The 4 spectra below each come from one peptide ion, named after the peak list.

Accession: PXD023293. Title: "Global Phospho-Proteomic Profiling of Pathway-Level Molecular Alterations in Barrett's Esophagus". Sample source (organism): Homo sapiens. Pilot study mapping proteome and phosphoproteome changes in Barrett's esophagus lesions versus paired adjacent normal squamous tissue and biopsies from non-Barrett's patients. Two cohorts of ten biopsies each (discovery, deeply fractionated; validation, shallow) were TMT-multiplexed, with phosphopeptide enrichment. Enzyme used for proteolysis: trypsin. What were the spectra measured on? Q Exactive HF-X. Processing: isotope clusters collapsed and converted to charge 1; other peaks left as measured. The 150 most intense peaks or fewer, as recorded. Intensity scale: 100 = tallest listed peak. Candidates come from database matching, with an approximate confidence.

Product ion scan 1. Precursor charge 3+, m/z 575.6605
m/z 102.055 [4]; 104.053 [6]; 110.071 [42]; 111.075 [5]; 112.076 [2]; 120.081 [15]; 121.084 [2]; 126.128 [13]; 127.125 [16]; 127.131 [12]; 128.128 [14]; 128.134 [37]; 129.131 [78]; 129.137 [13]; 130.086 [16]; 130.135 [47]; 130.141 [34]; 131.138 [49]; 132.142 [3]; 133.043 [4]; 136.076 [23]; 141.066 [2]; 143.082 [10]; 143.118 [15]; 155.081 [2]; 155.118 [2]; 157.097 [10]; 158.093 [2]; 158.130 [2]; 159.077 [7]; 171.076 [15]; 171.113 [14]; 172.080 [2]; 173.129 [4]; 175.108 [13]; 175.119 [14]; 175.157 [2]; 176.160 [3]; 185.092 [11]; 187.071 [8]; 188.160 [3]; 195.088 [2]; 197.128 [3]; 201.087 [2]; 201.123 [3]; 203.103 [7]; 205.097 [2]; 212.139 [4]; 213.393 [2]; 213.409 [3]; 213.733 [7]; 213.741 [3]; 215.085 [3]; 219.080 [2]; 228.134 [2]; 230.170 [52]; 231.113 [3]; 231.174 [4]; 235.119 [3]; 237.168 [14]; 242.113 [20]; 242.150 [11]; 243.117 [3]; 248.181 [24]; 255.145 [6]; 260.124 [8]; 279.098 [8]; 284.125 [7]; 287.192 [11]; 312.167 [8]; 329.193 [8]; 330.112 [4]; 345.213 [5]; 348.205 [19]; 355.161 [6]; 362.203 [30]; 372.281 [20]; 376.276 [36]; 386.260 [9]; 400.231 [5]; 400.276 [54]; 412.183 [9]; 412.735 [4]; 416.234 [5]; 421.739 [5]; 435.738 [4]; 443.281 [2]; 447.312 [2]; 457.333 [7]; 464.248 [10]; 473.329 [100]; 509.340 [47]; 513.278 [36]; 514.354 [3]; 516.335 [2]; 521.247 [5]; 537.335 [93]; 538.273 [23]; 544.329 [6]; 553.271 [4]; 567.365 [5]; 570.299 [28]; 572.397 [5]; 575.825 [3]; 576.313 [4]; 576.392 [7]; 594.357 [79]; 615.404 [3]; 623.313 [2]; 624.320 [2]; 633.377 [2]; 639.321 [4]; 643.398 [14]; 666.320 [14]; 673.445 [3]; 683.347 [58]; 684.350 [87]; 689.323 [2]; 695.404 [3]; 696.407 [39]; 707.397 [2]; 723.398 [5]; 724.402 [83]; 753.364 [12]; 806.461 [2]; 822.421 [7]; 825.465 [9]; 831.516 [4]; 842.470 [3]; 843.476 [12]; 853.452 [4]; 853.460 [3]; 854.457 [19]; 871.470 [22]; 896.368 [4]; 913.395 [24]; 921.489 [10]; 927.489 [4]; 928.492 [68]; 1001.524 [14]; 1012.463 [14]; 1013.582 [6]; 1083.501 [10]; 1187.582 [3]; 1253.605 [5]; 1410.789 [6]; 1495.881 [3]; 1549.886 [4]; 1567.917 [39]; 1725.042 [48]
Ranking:
* VK(tmt)GEYDMTVPK(tmt)	0.90
Calculated mass: 1723.9584 Da
Mass error: +0.7 ppm
Cleavages seen: 9 of 10
From protein: Neuroblast differentiation-associated protein AHNAK (AHNAK, Q09666)
Residues: 960-970
Precursor neutral mass: 1723.960 Da
Annotation:
mz,ion
102.055,immonium E
104.053,immonium M
126.128,reporter
127.125,reporter
127.131,reporter
128.128,reporter
128.134,reporter
129.131,reporter
129.137,reporter
130.135,reporter
130.141,reporter
131.138,reporter
132.142,reporter isotope
136.076,immonium Y
230.170,tag ion
231.174,tag ion isotope
237.168,y2 2+
376.276,y1
457.333,b2
473.329,y2
514.354,b3
572.397,y3
615.404,a4
643.398,b4
673.445,y4
806.461,b5
921.489,b6

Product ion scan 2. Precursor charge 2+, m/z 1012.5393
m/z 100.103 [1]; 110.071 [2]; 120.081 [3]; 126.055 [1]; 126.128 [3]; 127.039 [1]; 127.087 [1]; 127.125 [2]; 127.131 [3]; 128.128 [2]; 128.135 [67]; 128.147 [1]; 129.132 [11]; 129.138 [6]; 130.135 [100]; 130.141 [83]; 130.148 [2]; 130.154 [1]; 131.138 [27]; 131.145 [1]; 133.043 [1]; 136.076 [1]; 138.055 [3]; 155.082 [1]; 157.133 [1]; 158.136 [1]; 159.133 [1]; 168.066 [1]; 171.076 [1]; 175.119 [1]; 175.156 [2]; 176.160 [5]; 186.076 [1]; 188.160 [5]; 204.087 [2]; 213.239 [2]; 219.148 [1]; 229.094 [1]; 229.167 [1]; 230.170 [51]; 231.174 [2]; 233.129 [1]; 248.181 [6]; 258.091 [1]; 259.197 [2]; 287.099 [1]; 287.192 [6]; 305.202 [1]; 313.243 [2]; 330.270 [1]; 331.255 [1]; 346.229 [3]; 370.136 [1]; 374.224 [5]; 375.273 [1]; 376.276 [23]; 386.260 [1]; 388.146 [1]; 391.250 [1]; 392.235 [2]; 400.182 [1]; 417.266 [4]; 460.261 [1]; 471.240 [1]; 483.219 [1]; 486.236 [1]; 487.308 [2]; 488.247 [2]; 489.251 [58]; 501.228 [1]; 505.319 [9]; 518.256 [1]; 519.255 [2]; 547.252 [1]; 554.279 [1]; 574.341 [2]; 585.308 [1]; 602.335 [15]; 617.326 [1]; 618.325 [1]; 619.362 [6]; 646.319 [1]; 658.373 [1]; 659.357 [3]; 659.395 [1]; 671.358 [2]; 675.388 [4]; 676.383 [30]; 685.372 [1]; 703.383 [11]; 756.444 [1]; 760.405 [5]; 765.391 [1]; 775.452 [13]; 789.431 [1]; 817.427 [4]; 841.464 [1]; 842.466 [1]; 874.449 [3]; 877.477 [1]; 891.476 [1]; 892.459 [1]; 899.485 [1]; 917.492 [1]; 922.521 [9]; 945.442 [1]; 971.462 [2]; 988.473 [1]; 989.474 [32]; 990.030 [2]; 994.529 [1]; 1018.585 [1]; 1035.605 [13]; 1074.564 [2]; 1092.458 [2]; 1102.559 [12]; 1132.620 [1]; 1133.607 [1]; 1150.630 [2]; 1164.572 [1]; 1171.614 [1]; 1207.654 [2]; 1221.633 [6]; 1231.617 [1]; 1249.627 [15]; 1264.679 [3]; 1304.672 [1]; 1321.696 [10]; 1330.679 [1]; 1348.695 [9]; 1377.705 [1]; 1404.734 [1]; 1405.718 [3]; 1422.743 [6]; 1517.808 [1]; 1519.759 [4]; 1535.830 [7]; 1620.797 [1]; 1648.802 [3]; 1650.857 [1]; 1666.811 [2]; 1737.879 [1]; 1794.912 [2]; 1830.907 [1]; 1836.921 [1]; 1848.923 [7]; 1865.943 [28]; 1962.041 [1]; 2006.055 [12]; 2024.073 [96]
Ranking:
* (tmt)-GSDLTGGGDLFVGNEK(tmt)	0.99
Calculated mass: 2023.0628 Da
Mass error: +0.6 ppm
Cleavages seen: 15 of 15
From protein: Keratin, type I cytoskeletal 20 (KRT20, P35900)
Residues: 56-71
Precursor neutral mass: 2023.064 Da
Annotation:
mz,ion
120.081,immonium F
126.128,reporter
127.125,reporter
127.131,reporter
128.128,reporter
128.135,reporter
129.132,reporter
129.138,reporter
130.135,reporter
130.141,reporter
130.148,reporter
131.138,reporter
131.145,reporter
230.170,tag ion
231.174,tag ion isotope
259.197,a1
287.099,int. GGGD
287.192,b1
346.229,a2
374.224,b2
376.276,y1
400.182,int. VGNE
471.240,b3-H2O
487.308,y2-H2O
489.251,b3
505.319,y2
574.341,a4
602.335,b4
619.362,y3
658.373,y4-H2O
659.357,y4-NH3
675.388,a5
676.383,y4
685.372,b5-H2O
703.383,b5
760.405,b6
775.452,y5
789.431,a7
817.427,b7
874.449,b8
922.521,y6
971.462,b9-H2O
989.474,b9
1018.585,y7-NH3
1035.605,y7
1074.564,a10
1102.559,b10
1132.620,y8-H2O
1133.607,y8-NH3
1150.630,y8
1207.654,y9
1221.633,a11
1231.617,b11-H2O
1249.627,b11
1264.679,y10
1304.672,y11-NH3
1321.696,y11
1330.679,b12-H2O
1348.695,b12
1404.734,y12-H2O
1405.718,b13
1422.743,y12
1517.808,y13-H2O
1519.759,b14
1535.830,y13
1648.802,b15
1650.857,y14
1737.879,y15
2024.073,precursor

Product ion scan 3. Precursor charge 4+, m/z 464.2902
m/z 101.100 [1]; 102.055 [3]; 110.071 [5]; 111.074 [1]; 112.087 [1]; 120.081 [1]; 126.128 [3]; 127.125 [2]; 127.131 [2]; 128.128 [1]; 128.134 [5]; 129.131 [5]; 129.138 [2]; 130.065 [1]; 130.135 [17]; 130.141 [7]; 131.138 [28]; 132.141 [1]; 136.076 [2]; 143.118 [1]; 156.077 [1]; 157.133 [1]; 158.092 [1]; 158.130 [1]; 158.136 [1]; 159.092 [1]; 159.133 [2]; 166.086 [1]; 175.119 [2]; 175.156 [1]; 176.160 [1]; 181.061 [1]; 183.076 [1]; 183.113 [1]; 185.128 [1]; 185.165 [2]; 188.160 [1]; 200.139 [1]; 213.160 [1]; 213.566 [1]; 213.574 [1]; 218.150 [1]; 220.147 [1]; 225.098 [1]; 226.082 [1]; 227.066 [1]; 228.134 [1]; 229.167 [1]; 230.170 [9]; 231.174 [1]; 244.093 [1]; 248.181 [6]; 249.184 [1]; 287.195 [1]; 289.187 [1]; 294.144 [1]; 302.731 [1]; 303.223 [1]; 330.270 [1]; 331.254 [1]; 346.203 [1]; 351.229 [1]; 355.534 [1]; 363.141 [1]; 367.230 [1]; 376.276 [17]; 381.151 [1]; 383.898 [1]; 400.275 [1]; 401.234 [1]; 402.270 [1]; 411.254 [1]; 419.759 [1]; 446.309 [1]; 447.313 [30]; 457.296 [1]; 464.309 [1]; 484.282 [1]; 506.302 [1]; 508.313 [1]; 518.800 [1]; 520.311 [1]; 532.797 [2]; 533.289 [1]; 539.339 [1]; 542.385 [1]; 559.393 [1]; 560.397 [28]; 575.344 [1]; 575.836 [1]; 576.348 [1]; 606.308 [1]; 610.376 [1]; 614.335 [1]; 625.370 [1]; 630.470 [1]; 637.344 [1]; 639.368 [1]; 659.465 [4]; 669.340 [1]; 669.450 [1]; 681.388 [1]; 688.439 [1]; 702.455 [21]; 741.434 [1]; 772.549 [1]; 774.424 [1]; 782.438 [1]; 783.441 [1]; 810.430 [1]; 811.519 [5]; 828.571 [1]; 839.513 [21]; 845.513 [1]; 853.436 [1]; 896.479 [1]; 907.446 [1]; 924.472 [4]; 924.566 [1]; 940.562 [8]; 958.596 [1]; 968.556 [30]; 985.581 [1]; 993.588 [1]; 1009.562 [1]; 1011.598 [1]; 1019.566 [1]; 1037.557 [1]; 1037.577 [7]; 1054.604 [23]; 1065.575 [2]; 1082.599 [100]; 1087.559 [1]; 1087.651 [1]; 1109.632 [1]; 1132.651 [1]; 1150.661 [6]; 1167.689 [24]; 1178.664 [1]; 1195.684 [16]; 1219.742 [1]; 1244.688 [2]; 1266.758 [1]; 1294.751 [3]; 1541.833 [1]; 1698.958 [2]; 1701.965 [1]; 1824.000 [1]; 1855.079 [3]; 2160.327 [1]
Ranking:
* (tmt)-K(tmt)DHENIVIAK(tmt)	0.99
Calculated mass: 1853.1343 Da
Mass error: -1.4 ppm
Cleavages seen: 8 of 9
From protein: Protein disulfide-isomerase (P4HB, P07237)
Residues: 415-424
Precursor neutral mass: 1853.132 Da
Annotation:
mz,ion
102.055,immonium E
110.071,immonium H
111.074,immonium H isotope
126.128,reporter
127.125,reporter
127.131,reporter
128.128,reporter
128.134,reporter
129.131,reporter
129.138,reporter
130.135,reporter
130.141,reporter
131.138,reporter
132.141,reporter isotope
157.133,int. IA-CO
185.128,int. IA
185.165,int. IV-CO
200.139,int. NI-CO
213.160,int. IV
226.082,int. EN-H2O
228.134,int. NI
230.170,tag ion
231.174,tag ion isotope
244.093,int. EN
363.141,int. HEN-H2O
376.276,y1
381.151,int. HEN
411.254,b3-H2O 2+
447.313,y2
532.797,b5-H2O 2+
533.289,b5-NH3 2+
542.385,y3-H2O
560.397,y3
639.368,b7-NH3 2+
659.465,y4
702.455,b2
772.549,y5
811.519,a3
839.513,b3
940.562,a4
968.556,b4
1054.604,a5
1065.575,b5-NH3
1082.599,b5
1167.689,a6
1178.664,b6-NH3
1195.684,b6
1266.758,a7
1294.751,b7

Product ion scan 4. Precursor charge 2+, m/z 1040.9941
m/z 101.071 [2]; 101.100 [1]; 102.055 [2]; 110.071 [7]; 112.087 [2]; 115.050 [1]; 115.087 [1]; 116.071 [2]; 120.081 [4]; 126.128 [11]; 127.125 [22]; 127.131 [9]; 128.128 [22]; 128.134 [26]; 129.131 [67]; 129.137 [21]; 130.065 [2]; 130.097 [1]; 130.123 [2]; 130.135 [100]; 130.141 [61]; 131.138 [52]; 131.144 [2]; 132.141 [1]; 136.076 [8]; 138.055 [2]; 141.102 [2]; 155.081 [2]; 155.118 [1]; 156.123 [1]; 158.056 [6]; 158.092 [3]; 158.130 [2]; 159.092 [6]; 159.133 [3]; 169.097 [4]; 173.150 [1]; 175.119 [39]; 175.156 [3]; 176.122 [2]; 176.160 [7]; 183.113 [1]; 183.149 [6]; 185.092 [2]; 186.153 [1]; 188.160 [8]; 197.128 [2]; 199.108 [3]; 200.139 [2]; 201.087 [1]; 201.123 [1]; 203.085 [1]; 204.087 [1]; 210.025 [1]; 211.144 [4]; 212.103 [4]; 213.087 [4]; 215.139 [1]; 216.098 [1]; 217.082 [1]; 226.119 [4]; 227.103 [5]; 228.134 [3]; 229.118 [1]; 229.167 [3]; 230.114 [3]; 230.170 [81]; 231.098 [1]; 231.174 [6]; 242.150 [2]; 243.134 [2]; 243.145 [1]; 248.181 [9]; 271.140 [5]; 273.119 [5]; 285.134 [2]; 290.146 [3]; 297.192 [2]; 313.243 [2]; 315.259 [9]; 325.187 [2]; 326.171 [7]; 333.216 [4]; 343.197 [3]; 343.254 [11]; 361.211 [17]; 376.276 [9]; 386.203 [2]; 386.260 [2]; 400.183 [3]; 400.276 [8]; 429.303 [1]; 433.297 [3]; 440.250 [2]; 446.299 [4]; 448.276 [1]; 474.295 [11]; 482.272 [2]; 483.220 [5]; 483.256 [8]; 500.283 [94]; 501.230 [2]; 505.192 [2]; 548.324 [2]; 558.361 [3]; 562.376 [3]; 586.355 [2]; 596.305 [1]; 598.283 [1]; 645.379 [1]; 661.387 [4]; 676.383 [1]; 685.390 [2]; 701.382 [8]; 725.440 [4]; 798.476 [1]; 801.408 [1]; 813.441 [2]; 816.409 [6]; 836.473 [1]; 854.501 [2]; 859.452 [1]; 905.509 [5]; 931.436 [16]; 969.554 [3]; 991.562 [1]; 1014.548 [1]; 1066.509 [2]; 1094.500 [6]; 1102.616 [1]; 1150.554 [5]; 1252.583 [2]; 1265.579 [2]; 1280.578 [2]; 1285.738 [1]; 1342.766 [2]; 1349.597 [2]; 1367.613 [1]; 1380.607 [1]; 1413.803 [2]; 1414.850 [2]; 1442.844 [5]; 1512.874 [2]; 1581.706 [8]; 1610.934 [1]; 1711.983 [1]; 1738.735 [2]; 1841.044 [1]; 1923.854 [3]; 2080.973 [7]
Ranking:
* (tmt)-LGWDDDYWSVDPLDR	0.99
Calculated mass: 2079.9741 Da
Mass error: -0.2 ppm
Cleavages seen: 12 of 14
From protein: Gelsolin (GSN, P06396)
Residues: 761-775
Precursor neutral mass: 2079.974 Da
Annotation:
mz,ion
112.087,immonium R-NH3
126.128,reporter
127.125,reporter
127.131,reporter
128.128,reporter
128.134,reporter
129.131,reporter
129.137,reporter
130.135,reporter
130.141,reporter
131.138,reporter
131.144,reporter
132.141,reporter isotope
136.076,immonium Y
158.092,y1-NH3
159.092,immonium W
175.119,y1
176.122,y1 isotope
183.149,int. PL-CO
185.092,int. DP-CO
201.123,int. LD-CO
211.144,int. PL
213.087,int. DP
229.118,int. LD
230.170,tag ion
231.174,tag ion isotope
273.119,y2-NH3
290.146,y2
315.259,a1
326.171,int. DPL
343.254,b1
386.203,y3-NH3
400.276,b2
482.272,y4-H2O
483.256,y4-NH3
500.283,y4
558.361,a3
586.355,b3
598.283,y5-NH3
701.382,b4
801.408,y7
816.409,b5
931.436,b6
1066.509,a7
1094.500,b7
1150.554,y9
1252.583,a8
1265.579,y10
1280.578,b8
1349.597,b9-H2O
1367.613,b9
1380.607,y11
1581.706,b11
1738.735,y14
2080.973,precursor